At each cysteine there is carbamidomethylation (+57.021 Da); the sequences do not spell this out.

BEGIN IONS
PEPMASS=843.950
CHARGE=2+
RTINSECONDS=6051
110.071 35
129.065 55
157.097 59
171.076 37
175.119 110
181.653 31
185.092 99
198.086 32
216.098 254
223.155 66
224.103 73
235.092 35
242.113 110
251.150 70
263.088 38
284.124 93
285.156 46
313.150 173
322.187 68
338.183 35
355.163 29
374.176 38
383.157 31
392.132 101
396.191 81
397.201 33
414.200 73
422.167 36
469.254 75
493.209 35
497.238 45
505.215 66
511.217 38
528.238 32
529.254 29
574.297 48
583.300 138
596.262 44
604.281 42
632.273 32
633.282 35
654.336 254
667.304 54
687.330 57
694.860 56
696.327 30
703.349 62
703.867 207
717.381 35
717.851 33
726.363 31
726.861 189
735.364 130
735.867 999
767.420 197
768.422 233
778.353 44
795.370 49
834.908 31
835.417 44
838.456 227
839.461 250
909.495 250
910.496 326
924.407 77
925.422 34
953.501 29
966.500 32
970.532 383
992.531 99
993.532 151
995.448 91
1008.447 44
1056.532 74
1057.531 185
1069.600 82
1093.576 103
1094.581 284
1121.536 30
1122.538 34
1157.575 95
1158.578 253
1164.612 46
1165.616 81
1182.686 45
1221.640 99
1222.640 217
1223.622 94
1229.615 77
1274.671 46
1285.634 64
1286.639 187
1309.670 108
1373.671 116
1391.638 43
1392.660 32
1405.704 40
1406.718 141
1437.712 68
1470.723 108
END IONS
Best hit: MMEILVPSIVAANGNK - good, 90%
Mods: none | Intensity explained: 8% | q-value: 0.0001 | Protein match: Possible acyltransferase (Rv3814c, O07809) | Protein's organism: Mycobacterium tuberculosis | Observed mass: 1685.885 Da
Marked peaks: 235.09: a2, 263.09: b2, 392.13: b3, 505.22: b4, 574.30: y6, 953.50: y10-NH3, 970.53: y10, 1069.60: y11, 1182.69: y12
Likely interfering peptide: TNPSGATM(ox)AALANFFR/2 at m/z 842.91, with 175.12: y1, 216.10: b2, 313.15: b3, 322.19: y2, 469.25: y3, 528.24: b6, 583.30: y4, 654.34: y5, 767.42: y6, 838.46: y7, 909.50: y8, 1056.53: y9, 1157.58: y10, 1285.63: y12

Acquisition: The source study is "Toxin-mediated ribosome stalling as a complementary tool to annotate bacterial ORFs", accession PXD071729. Organism of origin: Mycobacterium tuberculosis H37Rv. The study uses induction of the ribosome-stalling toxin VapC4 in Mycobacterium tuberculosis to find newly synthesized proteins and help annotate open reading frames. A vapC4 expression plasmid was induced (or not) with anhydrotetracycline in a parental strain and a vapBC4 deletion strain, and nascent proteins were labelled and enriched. Proteins were cut into peptides with trypsin. Tandem mass spectra were obtained on Orbitrap Eclipse.